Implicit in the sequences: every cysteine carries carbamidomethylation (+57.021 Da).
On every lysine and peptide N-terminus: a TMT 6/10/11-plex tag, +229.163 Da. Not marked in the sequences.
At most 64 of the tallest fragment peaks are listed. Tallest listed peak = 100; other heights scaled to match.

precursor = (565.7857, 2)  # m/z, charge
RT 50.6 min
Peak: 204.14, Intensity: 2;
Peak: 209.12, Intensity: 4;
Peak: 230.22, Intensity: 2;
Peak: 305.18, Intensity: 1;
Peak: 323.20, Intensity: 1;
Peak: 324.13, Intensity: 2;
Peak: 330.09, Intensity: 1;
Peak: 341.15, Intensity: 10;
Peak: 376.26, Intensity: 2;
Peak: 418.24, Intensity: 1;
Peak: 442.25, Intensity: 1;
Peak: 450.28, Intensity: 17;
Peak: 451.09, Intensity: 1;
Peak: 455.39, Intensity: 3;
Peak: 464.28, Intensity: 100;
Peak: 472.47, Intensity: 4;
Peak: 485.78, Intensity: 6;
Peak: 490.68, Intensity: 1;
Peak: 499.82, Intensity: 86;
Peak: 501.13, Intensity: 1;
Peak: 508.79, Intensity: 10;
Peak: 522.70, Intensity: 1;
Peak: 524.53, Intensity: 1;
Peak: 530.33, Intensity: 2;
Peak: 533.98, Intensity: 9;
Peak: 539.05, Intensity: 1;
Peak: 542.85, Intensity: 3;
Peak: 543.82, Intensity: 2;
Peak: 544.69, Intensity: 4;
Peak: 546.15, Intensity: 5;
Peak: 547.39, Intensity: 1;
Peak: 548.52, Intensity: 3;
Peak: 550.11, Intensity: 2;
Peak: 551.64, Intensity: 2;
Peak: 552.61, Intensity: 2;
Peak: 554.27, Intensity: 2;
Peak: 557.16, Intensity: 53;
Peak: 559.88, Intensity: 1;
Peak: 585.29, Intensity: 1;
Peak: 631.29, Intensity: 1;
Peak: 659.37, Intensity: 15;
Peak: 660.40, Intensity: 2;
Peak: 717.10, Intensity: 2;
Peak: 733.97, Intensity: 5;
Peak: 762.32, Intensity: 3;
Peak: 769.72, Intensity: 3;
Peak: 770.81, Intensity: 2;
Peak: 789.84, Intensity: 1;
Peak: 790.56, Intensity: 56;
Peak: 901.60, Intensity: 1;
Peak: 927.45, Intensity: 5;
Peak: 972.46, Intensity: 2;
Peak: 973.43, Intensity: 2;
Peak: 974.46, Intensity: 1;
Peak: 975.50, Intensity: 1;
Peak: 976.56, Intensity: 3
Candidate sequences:
1. GMQLMHAN | 0.99
Chemical formula: C44[13C]4H80N13[15N]O13S2
Monoisotopic mass: 1129.5575 Da
Error: -0.6 ppm
Source protein: Gamma-interferon-inducible lysosomal thiol reductase (IFI30, P13284)
Species: Homo sapiens
Neutral mass: 1129.557 Da
Ion assignments:
Peak: 204.14, Intensity: 2 <none>;
Peak: 209.12, Intensity: 4 <none>;
Peak: 230.22, Intensity: 2 <none>;
Peak: 305.18, Intensity: 1 <none>;
Peak: 323.20, Intensity: 1 <none>;
Peak: 324.13, Intensity: 2 <none>;
Peak: 330.09, Intensity: 1 <none>;
Peak: 341.15, Intensity: 10 <y3>;
Peak: 376.26, Intensity: 2 <none>;
Peak: 418.24, Intensity: 1 <none>;
Peak: 442.25, Intensity: 1 <none>;
Peak: 450.28, Intensity: 17 <none>;
Peak: 451.09, Intensity: 1 <none>;
Peak: 455.39, Intensity: 3 <none>;
Peak: 464.28, Intensity: 100 <b6^2>;
Peak: 472.47, Intensity: 4 <none>;
Peak: 485.78, Intensity: 6 <none>;
Peak: 490.68, Intensity: 1 <none>;
Peak: 499.82, Intensity: 86 <b7^2>;
Peak: 501.13, Intensity: 1 <none>;
Peak: 508.79, Intensity: 10 <none>;
Peak: 522.70, Intensity: 1 <none>;
Peak: 524.53, Intensity: 1 <none>;
Peak: 530.33, Intensity: 2 <none>;
Peak: 533.98, Intensity: 9 <none>;
Peak: 539.05, Intensity: 1 <none>;
Peak: 542.85, Intensity: 3 <none>;
Peak: 543.82, Intensity: 2 <none>;
Peak: 544.69, Intensity: 4 <none>;
Peak: 546.15, Intensity: 5 <b3>;
Peak: 547.39, Intensity: 1 <none>;
Peak: 548.52, Intensity: 3 <none>;
Peak: 550.11, Intensity: 2 <none>;
Peak: 551.64, Intensity: 2 <none>;
Peak: 552.61, Intensity: 2 <none>;
Peak: 554.27, Intensity: 2 <none>;
Peak: 557.16, Intensity: 53 <p-H2O^2>;
Peak: 559.88, Intensity: 1 <none>;
Peak: 585.29, Intensity: 1 <none>;
Peak: 631.29, Intensity: 1 <none>;
Peak: 659.37, Intensity: 15 <b4>;
Peak: 660.40, Intensity: 2 <b4 isotope>;
Peak: 717.10, Intensity: 2 <none>;
Peak: 733.97, Intensity: 5 <none>;
Peak: 762.32, Intensity: 3 <a5>;
Peak: 769.72, Intensity: 3 <none>;
Peak: 770.81, Intensity: 2 <none>;
Peak: 789.84, Intensity: 1 <none>;
Peak: 790.56, Intensity: 56 <b5>;
Peak: 901.60, Intensity: 1 <none>;
Peak: 927.45, Intensity: 5 <b6>;
Peak: 972.46, Intensity: 2 <none>;
Peak: 973.43, Intensity: 2 <none>;
Peak: 974.46, Intensity: 1 <none>;
Peak: 975.50, Intensity: 1 <none>;
Peak: 976.56, Intensity: 3 <none>

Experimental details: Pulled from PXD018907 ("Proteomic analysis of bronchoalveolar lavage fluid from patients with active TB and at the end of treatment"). Sample origin: Homo sapiens. Sample conditions: material: bronchoalveolar lavage fluid supernatant; mixed groups: active TB pretreatment and end of treatment in one TMT set; extract: albumin and IgG depleted, C18 StageTip fractionated peptides; fraction: fraction 5. The digestion used trypsin. Instrument = Orbitrap Fusion Lumos; fragmentation = CID. Fragment tolerance: 0.5 m/z.